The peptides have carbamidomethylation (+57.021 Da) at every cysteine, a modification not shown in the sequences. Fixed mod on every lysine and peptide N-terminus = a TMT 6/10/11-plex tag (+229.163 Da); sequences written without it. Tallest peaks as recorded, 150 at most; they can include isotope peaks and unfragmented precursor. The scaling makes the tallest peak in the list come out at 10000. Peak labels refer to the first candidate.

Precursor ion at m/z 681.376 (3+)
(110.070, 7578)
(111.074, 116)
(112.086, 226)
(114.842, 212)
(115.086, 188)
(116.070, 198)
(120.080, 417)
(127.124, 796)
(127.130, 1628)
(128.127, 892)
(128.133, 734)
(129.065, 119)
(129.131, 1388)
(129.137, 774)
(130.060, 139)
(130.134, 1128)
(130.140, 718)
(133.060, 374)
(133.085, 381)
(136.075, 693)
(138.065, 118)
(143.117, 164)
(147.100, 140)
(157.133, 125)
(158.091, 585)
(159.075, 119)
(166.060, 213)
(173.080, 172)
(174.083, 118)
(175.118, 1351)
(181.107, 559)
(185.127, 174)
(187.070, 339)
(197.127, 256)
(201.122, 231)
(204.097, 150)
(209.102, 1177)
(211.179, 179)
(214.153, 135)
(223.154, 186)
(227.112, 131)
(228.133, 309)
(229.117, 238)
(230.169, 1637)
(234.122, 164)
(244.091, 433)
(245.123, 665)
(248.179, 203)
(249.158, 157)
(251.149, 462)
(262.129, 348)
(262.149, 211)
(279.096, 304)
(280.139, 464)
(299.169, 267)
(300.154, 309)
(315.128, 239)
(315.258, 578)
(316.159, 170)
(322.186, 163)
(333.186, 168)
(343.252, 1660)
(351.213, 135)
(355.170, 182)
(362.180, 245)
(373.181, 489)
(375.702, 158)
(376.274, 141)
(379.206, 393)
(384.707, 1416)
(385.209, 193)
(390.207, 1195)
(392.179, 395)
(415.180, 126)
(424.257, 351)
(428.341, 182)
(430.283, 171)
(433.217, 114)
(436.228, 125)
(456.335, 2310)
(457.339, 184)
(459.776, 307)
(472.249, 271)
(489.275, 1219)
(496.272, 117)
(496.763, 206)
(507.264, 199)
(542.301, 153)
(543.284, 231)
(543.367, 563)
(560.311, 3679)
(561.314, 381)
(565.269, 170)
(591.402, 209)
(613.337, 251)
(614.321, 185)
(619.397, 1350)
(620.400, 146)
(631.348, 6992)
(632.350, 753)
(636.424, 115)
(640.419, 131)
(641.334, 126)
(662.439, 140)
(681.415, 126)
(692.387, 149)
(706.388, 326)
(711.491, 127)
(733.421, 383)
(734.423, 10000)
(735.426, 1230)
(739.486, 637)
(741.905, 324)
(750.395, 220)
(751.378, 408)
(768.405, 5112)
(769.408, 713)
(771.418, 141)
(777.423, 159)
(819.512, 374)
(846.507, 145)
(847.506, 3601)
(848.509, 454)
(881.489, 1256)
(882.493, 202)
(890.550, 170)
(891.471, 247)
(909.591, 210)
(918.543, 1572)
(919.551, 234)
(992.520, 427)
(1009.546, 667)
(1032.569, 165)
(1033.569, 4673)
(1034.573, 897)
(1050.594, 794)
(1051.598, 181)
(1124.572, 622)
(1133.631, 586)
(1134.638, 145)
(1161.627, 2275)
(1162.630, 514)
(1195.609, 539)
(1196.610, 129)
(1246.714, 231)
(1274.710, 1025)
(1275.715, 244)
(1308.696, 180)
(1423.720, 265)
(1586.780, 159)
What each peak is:
175.12,y1 +R
262.15,y2 +S
333.19,y3 +A
390.21,y4 +G
489.28,y5 +V
560.31,y6 +A
631.35,y7 +A
768.41,y8 +H
384.71,y8^2+
881.49,y9 +L
1009.55,y10 +Q
1124.57,y11 +D
1195.61,y12 +A
1308.70,y13 +L
1423.72,y14 +D
1586.78,y15 +Y
343.25,b1 +L
456.34,b2 +L
619.40,b3 +Y
734.42,b4 +D
847.51,b5 +L
918.54,b6 +A
1033.57,b7 +D
1161.63,b8 +Q
1274.71,b9 +L
706.39,b10^2+ +H
741.91,b11^2+ +A
777.42,b12^2+ +A
158.09,y1-NH3
245.12,y2-NH3
316.16,y3-NH3
373.18,y4-NH3
472.25,y5-NH3
542.30,y6-H2O
543.28,y6-NH3
613.34,y7-H2O
614.32,y7-NH3
750.40,y8-H2O
751.38,y8-NH3
375.70,y8-H2O^2+
992.52,y10-NH3
496.27,y10-H2O^2+
496.76,y10-NH3^2+
315.26,a1
428.34,a2
591.40,a3
819.51,a5
890.55,a6
1133.63,a8
1246.71,a9
129.07,int GA
157.13,int LA-CO
159.08,int AS
181.11,int HA-CO
185.13,int LA
187.07,int AD
201.12,int DL-CO
209.10,int HA
223.15,int LH-CO
228.13,int AVG
229.12,int DL
244.09,int DQ
251.15,int LH
279.10,int YD
280.14,int HAA
299.17,int AAVG
300.15,int DLA
315.13,int ADQ
322.19,int LHA
379.21,int QLH
392.18,int LYD
415.18,int DLAD
110.07,immonium H
112.09,immonium R-NH3
136.08,immonium Y
230.17,cleaved tag
127.12,reporter
127.13,reporter
128.13,reporter
128.13,reporter
129.13,reporter
129.14,reporter
130.13,reporter
130.14,reporter
111.07,immonium H 13C
385.21,y8^2+ 13C
457.34,b2 13C
561.31,y6 13C
620.40,b3 13C
632.35,y7 13C
735.43,b4 13C
769.41,y8 13C
848.51,b5 13C
882.49,y9 13C
919.55,b6 13C
1034.57,b7 13C
1134.64,a8 13C
1162.63,b8 13C
1196.61,y12 13C
1275.72,b9 13C
Putative IDs:
1. LLYDLADQLHAAVGASR, 99%
Monoisotopic mass: 2041.1159 Da
Backbone bonds with an ion: 16 of 16
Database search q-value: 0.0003

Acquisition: The proteins had been digested by trypsin. Fragmentation was carried out by HCD.